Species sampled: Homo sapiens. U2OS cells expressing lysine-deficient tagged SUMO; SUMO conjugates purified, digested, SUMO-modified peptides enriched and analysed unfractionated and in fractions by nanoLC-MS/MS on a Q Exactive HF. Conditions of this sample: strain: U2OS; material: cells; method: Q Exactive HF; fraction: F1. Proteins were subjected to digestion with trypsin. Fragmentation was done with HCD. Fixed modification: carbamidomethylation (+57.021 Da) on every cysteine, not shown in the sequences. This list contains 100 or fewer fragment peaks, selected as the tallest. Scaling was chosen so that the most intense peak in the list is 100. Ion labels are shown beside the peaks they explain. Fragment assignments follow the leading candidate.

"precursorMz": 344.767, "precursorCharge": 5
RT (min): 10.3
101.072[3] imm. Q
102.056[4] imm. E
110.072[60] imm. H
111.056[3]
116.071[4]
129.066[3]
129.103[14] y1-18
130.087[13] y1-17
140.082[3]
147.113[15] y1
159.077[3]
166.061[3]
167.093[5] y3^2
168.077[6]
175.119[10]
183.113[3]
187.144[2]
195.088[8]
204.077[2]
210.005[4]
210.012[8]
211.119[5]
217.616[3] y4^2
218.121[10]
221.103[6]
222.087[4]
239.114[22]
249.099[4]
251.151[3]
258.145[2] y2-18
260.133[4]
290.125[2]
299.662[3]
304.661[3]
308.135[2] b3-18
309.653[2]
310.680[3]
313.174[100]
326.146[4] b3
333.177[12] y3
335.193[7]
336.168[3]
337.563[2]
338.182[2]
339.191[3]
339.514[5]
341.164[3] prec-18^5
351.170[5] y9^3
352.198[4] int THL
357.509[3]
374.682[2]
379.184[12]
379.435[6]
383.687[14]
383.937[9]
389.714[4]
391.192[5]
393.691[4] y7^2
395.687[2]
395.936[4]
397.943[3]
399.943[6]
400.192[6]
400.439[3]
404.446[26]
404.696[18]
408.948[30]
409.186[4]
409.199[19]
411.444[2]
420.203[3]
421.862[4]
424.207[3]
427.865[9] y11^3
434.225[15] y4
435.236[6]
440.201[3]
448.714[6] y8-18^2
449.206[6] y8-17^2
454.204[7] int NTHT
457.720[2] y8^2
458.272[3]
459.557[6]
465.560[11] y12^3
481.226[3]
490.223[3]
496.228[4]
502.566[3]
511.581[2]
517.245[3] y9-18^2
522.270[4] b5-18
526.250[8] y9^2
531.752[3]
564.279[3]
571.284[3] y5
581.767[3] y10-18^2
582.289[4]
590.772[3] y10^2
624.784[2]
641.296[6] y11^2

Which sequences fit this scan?
STHLTEHQNTHTGEK
Chance of being right: 0.99
Next best: none

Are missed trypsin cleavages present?
No.

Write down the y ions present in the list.
y1, y3, y4, y5, y7, y8, y9, y10, y11 and y12.

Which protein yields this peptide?
Zinc finger protein 184 (ZNF184, Q99676), residues 682 to 696.